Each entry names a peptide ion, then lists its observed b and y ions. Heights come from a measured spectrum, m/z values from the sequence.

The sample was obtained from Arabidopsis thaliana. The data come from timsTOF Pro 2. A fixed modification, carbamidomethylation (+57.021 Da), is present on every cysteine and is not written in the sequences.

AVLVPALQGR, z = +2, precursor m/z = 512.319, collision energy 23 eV
284.197 75 b(3)
360.199 97 y(3)
544.320 85 y(5)
641.373 100 y(6)
740.441 21 y(7)
853.525 64 y(8)

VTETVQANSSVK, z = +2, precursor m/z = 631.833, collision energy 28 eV
530.282 74 b(5)
534.288 52 y(5)
605.325 100 y(6)
733.384 46 y(7)
832.452 54 y(8)
933.500 40 y(9)
1062.543 37 y(10)

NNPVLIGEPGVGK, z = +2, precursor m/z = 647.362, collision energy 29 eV
204.134 76 y(2)
326.146 85 b(3)
425.214 76 b(4)
457.277 100 y(5)
538.298 76 b(5)
643.341 71 y(7)
651.382 77 b(6)
756.425 87 y(8)
869.509 52 y(9)
968.578 43 y(10)
1065.630 56 y(11)

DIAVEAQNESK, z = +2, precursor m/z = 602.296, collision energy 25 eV
300.155 100 b(3)
399.224 43 b(4)
528.266 34 b(5)
605.289 62 y(5)
676.326 56 y(6)
805.369 77 y(7)
904.437 34 y(8)
975.474 25 y(9)

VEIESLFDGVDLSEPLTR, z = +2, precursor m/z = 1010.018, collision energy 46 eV
471.245 48 b(4)
486.303 100 y(4)
558.277 57 b(5)
615.346 27 y(5)
671.361 41 b(6)
702.378 56 y(6)
815.462 33 y(7)
930.489 67 y(8)
933.456 15 b(8)
990.478 38 b(9)
1029.557 63 y(9)
1086.579 46 y(10)
1089.546 40 b(10)
1201.606 39 y(11)
1204.573 33 b(11)
1348.674 45 y(12)
1548.790 33 y(14)